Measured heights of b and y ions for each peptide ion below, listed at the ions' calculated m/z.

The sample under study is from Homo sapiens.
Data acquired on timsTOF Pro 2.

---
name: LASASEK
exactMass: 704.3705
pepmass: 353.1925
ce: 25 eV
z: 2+
Mz: [272.160, 276.155, 363.187, 434.225, 521.257, 559.272, 592.294]
intensity: [47, 100, 59, 40, 92, 52, 41]
label: ["b3", "y2", "y3", "y4", "y5", "b6", "y6"]

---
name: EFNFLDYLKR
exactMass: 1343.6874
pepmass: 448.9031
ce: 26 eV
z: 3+
Mz: [347.698, 404.240, 416.298, 477.774, 534.795, 538.230, 579.361, 608.330, 694.388, 807.472, 954.541]
intensity: [72, 100, 56, 99, 94, 47, 85, 11, 59, 45, 56]
label: ["y5^2+", "y6^2+", "y3", "y7^2+", "y8^2+", "b4", "y4", "y9^2+", "y5", "y6", "y7"]

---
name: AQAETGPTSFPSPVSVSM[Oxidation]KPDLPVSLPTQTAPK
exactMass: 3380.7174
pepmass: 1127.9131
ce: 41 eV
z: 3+
Mz: [400.183, 501.230, 756.352, 990.453, 1122.546, 1138.647, 1270.177, 1313.693, 1569.787]
intensity: [38, 82, 62, 64, 77, 54, 100, 47, 58]
label: ["b4", "b5", "b8", "b10", "b22^2+", "y11", "y24^2+", "y25^2+", "b31^2+"]

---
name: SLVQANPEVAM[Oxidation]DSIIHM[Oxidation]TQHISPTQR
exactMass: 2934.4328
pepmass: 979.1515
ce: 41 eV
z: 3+
Mz: [300.192, 428.250, 499.287, 501.278, 588.310, 613.330, 838.453, 839.426, 1162.062, 1174.572, 1219.084, 1254.602, 1318.631, 1368.166]
intensity: [42, 46, 59, 39, 87, 94, 18, 60, 47, 47, 49, 74, 58, 100]
label: ["b3", "b4", "b5", "y4", "y5", "b6", "y7", "b8", "y20^2+", "b21^2+", "y21^2+", "y22^2+", "y23^2+", "y24^2+"]

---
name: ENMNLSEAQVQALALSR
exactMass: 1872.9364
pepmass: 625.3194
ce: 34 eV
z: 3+
Mz: [244.093, 262.151, 375.235, 446.272, 489.176, 559.356, 602.260, 630.393, 689.292, 758.452, 818.335, 857.520, 985.579, 1017.431, 1056.616, 1116.499, 1272.691]
intensity: [46, 46, 45, 100, 32, 22, 63, 59, 51, 38, 35, 61, 20, 14, 11, 25, 32]
label: ["b2", "y2", "y3", "y4", "b4", "y5", "b5", "y6", "b6", "y7", "b7", "y8", "y9", "b9", "y10", "b10", "y12"]

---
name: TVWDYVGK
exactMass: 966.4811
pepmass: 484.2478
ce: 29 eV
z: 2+
Mz: [303.203, 387.203, 466.266, 502.230, 581.293, 767.372, 866.441]
intensity: [43, 24, 58, 12, 35, 100, 29]
label: ["y3", "b3", "y4", "b4", "y5", "y6", "y7"]

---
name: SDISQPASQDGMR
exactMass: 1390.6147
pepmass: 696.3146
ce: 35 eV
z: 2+
Mz: [316.150, 363.181, 403.182, 478.208, 531.241, 628.294, 693.298, 764.336, 786.363, 861.388, 989.447, 1076.479]
intensity: [47, 60, 50, 100, 65, 43, 54, 45, 20, 71, 39, 45]
label: ["b3", "y3", "b4", "y4", "b5", "b6", "y6", "y7", "b8", "y8", "y9", "y10"]

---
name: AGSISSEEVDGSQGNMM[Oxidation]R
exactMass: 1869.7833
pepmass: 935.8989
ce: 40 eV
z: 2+
Mz: [416.214, 453.195, 567.238, 624.259, 752.318, 761.331, 839.350, 860.400, 896.371, 975.427, 1011.398, 1032.448, 1110.467, 1119.480, 1239.509, 1247.539, 1304.560, 1368.552]
intensity: [57, 77, 70, 80, 46, 63, 91, 74, 100, 72, 75, 93, 51, 50, 90, 46, 61, 35]
label: ["b5", "y3", "y4", "y5", "y6", "b8", "y7", "b9", "y8", "b10", "y9", "b11", "y10", "b12", "y11", "b13", "b14", "y12"]

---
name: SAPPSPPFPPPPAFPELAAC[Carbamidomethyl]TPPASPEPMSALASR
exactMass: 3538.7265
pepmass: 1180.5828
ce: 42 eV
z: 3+
Mz: [333.188, 440.214, 705.856, 756.380, 781.388, 975.493, 1058.530, 1145.562, 1387.704, 1410.705, 1613.800]
intensity: [79, 100, 58, 28, 58, 40, 45, 34, 31, 28, 35]
label: ["y3", "b5", "y14^2+", "y15^2+", "b8", "b10", "y10", "y11", "b14", "y14", "b16"]

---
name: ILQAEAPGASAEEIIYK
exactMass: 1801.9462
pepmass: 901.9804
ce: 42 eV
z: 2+
Mz: [227.175, 310.176, 355.234, 423.260, 426.271, 536.344, 555.314, 626.351, 665.387, 723.404, 780.425, 794.429, 851.462, 865.467, 938.494, 952.499, 1023.536, 1080.557, 1177.610, 1248.647, 1267.616, 1377.690, 1380.701, 1448.727]
intensity: [50, 15, 27, 19, 33, 38, 67, 100, 11, 12, 12, 11, 12, 10, 16, 11, 12, 13, 26, 19, 10, 18, 13, 15]
label: ["b2", "y2", "b3", "y3", "b4", "y4", "b5", "b6", "y5", "b7", "b8", "y6", "b9", "y7", "b10", "y8", "y9", "y10", "y11", "y12", "b13", "y13", "b14", "y14"]

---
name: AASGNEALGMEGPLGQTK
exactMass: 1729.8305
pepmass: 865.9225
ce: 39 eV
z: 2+
Mz: [433.241, 601.258, 643.377, 700.399, 714.342, 771.363, 829.441, 902.404, 1088.468, 1130.587]
intensity: [65, 59, 43, 72, 68, 70, 72, 76, 52, 100]
label: ["y4", "b7", "y6", "y7", "b8", "b9", "y8", "b10", "b12", "y11"]